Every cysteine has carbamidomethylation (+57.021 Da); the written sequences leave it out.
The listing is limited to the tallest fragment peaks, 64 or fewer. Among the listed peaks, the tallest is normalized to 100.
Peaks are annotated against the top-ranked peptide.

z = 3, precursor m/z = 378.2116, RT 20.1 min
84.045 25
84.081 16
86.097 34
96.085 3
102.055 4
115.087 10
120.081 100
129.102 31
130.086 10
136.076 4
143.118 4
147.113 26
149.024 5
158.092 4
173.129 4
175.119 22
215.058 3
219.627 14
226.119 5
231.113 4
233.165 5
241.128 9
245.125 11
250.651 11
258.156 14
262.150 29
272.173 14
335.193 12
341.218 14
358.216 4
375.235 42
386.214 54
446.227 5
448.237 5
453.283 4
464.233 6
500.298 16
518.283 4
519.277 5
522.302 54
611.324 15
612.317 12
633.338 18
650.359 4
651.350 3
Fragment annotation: 84.05: imm. Q-NH3 | 86.10: imm. L/I | 120.08: imm. F | 158.09: y(1)-NH3 | 175.12: y(1) | 226.12: int(QP) | 241.13: b(2)-NH3 | 245.13: y(2)-NH3 | 258.16: b(2) | 262.15: y(2) | 358.22: a(3) | 375.24: y(3) | 386.21: b(3) | 522.30: y(4) | 611.32: b(5) | 633.34: y(5)-NH3 | 650.36: y(5)
Suggested sequence: TRQPQFISR, 99%
Molecular formula: C49H81N17O14; Precursor error: -1.7 ppm; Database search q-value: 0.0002; From protein: Vitronectin (VTN, P04004); Protein positions: 329-337; Species: Homo sapiens; Cleavage: one end was not made by the enzyme; Order not shown by the fragments: T1-R2

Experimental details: Source organism: Homo sapiens. Conditions of this sample: material: depleted plasma; treatment: adalimumab; clinical group: axial spondyloarthritis, responder. Cleavage enzyme: trypsin. Tandem mass spectra were obtained on Q Exactive HF.